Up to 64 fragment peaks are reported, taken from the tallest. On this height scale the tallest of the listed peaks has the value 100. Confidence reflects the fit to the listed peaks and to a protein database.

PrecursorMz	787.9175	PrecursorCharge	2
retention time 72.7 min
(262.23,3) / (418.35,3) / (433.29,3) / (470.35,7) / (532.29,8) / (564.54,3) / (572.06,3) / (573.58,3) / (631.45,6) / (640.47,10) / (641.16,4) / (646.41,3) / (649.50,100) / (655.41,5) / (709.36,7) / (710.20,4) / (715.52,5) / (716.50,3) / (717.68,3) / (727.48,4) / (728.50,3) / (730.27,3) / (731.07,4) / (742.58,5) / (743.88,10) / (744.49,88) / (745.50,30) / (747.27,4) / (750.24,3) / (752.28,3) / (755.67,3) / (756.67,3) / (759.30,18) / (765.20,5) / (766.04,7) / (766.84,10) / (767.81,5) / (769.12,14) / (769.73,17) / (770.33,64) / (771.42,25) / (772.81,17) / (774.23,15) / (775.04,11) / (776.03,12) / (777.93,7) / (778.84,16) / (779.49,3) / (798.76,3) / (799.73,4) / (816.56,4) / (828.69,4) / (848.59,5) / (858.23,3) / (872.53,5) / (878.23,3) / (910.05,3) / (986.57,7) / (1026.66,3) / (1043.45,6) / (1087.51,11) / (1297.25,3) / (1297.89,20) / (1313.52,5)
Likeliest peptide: NYPLTNIQVNGVSR - 0.99
PTMs: none | Chemical formula: C68H111N21O22 | Calculated monoisotopic mass: 1573.8213 Da | Error: -0.5 ppm | Intensity explained: 34% | Bond coverage: 9 of 13 | Protein match: E3 ubiquitin-protein ligase listerin (RKR1, Q04781) | Protein positions: 1448-1461 | Taxon: Saccharomyces cerevisiae | Observed mass: 1573.820 Da
Explained peaks:
(262.23,3) (y2) / (418.35,3) (y4) / (433.29,3) (?) / (470.35,7) (b4-H2O) / (532.29,8) (y5) / (564.54,3) (?) / (572.06,3) (?) / (573.58,3) (?) / (631.45,6) (y6) / (640.47,10) (y12-H2O^2+) / (641.16,4) (?) / (646.41,3) (?) / (649.50,100) (y12^2+) / (655.41,5) (?) / (709.36,7) (?) / (710.20,4) (?) / (715.52,5) (?) / (716.50,3) (?) / (717.68,3) (?) / (727.48,4) (?) / (728.50,3) (?) / (730.27,3) (?) / (731.07,4) (?) / (742.58,5) (?) / (743.88,10) (?) / (744.49,88) (?) / (745.50,30) (?) / (747.27,4) (?) / (750.24,3) (?) / (752.28,3) (?) / (755.67,3) (?) / (756.67,3) (?) / (759.30,18) (y7) / (765.20,5) (?) / (766.04,7) (?) / (766.84,10) (?) / (767.81,5) (?) / (769.12,14) (?) / (769.73,17) (?) / (770.33,64) (?) / (771.42,25) (?) / (772.81,17) (?) / (774.23,15) (?) / (775.04,11) (?) / (776.03,12) (?) / (777.93,7) (?) / (778.84,16) (p-H2O^2+) / (779.49,3) (?) / (798.76,3) (?) / (799.73,4) (?) / (816.56,4) (b7) / (828.69,4) (?) / (848.59,5) (?) / (858.23,3) (?) / (872.53,5) (y8) / (878.23,3) (?) / (910.05,3) (?) / (986.57,7) (y9) / (1026.66,3) (?) / (1043.45,6) (b9) / (1087.51,11) (y10) / (1297.25,3) (?) / (1297.89,20) (y12) / (1313.52,5) (b12)

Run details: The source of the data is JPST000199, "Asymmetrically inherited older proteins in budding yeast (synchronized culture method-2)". The sample derives from Saccharomyces cerevisiae. The digestion used trypsin. Spectrometer: LTQ Orbitrap. Fragment m/z values are accurate only to about 0.5.